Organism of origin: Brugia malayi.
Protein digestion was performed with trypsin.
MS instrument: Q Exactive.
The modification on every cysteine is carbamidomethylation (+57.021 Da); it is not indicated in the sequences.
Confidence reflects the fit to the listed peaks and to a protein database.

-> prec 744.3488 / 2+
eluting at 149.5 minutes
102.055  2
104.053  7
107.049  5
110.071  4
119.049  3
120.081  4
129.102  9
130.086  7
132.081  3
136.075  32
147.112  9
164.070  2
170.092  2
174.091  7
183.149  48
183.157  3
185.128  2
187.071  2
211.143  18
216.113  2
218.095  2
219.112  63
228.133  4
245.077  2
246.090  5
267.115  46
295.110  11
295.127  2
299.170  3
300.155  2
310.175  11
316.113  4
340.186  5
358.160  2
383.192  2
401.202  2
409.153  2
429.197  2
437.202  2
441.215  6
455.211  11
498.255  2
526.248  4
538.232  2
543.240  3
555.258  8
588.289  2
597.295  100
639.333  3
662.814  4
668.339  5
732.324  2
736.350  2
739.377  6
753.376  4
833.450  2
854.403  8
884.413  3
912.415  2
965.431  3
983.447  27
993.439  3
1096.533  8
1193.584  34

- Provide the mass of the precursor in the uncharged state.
  1486.683 Da, obtained as 2 × (m/z − 1.00728).

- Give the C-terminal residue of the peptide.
  Lysine (K).

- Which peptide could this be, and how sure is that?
  1) YMPIEDALNMYK	99%

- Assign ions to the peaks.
    102.055 immonium E
  104.053 immonium M
  129.102 y1-H2O
  130.086 y1-NH3
  136.075 immonium Y
  147.112 y1
  183.149 internal PI-CO
  185.128 internal AL
  187.071 internal DA
  211.143 internal PI
  218.095 internal NM-CO
  228.133 internal LN
  245.077 internal ED
  246.090 internal NM
  267.115 a2
  295.110 b2
  299.170 internal ALN
  300.155 internal DAL
  310.175 y2
  316.113 internal EDA
  340.186 internal PIE
  358.160 internal IED
  409.153 internal NMY
  429.197 internal IEDA
  441.215 y3
  455.211 internal PIED
  526.248 internal PIEDA
  538.232 y4-NH3
  555.258 y4
  588.289 y10-H2O++
  597.295 y10++
  639.333 internal PIEDAL
  662.814 y11++
  668.339 y5
  739.377 y6
  854.403 y7
  965.431 y8-H2O
  983.447 y8
  1096.533 y9
  1193.584 y10

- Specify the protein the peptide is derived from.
  Bm2291 (Bm2291, A0A0H5SDM0), residues 176 to 187.